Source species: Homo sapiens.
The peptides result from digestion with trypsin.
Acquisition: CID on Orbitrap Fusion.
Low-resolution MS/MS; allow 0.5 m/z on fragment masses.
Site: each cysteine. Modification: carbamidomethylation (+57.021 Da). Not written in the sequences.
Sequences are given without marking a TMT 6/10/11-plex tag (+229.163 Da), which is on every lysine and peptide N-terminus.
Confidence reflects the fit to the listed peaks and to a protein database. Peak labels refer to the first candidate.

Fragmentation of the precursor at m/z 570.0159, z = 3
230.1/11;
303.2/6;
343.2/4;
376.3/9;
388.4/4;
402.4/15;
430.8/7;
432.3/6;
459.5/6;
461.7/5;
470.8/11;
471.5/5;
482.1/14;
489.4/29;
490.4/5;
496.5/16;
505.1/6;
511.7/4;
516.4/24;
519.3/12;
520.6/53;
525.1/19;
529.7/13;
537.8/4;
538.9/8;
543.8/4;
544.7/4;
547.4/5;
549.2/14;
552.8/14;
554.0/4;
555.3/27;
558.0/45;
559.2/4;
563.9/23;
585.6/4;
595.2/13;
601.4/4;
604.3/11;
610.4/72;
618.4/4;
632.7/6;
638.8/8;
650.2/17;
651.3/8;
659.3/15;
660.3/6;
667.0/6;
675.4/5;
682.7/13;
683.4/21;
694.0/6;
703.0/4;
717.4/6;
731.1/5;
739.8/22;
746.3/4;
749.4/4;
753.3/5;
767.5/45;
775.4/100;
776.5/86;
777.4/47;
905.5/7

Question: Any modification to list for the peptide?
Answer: Modifications to report: none.

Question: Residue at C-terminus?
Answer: The residue is lysine (K).

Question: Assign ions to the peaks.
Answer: 376.3 y1 +K, 489.4 y2 +I, 604.3 y3 +D, 717.4 y4 +I, 905.5 y6 +GM, 402.4 b3++ +SKE, 430.8 b4++ +G, 496.5 b5++ +M, 552.8 b6++ +I, 610.4 b7++ +D, 667.0 b8++ +I, 775.4 a3, 490.4 y2 M+1

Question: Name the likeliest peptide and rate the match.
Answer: SKEGMIDIK (confident)

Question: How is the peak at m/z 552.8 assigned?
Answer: The identity of the m/z 552.8 peak is b6++: the first 6 residues (SKEGMI), charge 2+.

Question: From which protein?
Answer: Ras-related protein Rab-6B (RAB6B, Q9NRW1), residues 184 to 192.

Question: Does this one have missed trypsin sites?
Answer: 1 skipped, after K2.

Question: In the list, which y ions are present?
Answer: y1, y2, y3, y4 and y6.